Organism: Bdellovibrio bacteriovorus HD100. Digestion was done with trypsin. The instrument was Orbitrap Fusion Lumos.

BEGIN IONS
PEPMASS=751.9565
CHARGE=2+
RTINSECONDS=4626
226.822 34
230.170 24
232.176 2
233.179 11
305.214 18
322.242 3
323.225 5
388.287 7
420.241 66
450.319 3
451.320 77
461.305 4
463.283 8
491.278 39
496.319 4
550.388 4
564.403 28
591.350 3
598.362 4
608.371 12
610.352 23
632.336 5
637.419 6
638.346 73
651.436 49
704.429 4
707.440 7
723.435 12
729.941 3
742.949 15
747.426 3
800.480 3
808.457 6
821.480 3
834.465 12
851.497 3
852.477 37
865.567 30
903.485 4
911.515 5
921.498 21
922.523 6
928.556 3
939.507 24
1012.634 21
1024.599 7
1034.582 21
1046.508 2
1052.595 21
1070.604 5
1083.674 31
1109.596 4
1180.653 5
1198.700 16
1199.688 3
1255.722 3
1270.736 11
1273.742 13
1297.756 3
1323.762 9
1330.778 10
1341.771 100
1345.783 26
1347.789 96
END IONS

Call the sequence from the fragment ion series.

The neutral mass calculated from the precursor m/z 751.9565 and charge 2+ is 1501.898 Da.

y ions read from the C-terminal end; the starting point is water plus a proton (19.018):
y1 451.320: +432.302 = K(+304.21)
y2 564.403: +113.083 = L/I
y3 651.436: +87.033 = S
y5 865.567: +214.131 = maybe L/I + T; order not shown
y6 1012.634: +147.067 = F
y7 1083.674: +71.040 = A
Intact peptide (MH+) less the final y ion: 419.23 = D with the terminal +304.21

b series from the N-terminal end, starting value H+ (1.007):
b1 420.241: +419.234 = D with the terminal +304.21
b2 491.278: +71.037 = A
b3 638.346: +147.068 = F
b5 852.477: +214.131 = maybe L/I + T; order not shown
b6 939.507: +87.030 = S
b7 1052.595: +113.088 = L/I
Last b -> MH+ - H2O (whole peptide): 432.30 = K(+304.21)

From these steps alone: (+304.21)-DAF[gap 214.131]SLK(+304.21). Any L could be I.

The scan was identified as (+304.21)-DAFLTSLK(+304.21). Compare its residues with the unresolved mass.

LT weighs 214.132, for the gap of 214.131.
Total: 1501.900 Da calculated, 1501.898 Da from the precursor.

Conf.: 0.99
Ion assignments: {"451.320": "y1", "638.346": "b3", "420.241": "b1", "651.436": "y3", "491.278": "b2", "852.477": "b5", "1083.674": "y7", "865.567": "y5", "564.403": "y2", "939.507": "b6", "610.352": "a3", "1052.595": "b7", "1034.582": "b7-H2O", "1012.634": "y6", "921.498": "b6-H2O", "305.214": "tag ion", "742.949": "precursor-H2O++", "834.465": "b5-H2O", "463.283": "a2", "1024.599": "a7", "911.515": "a6"}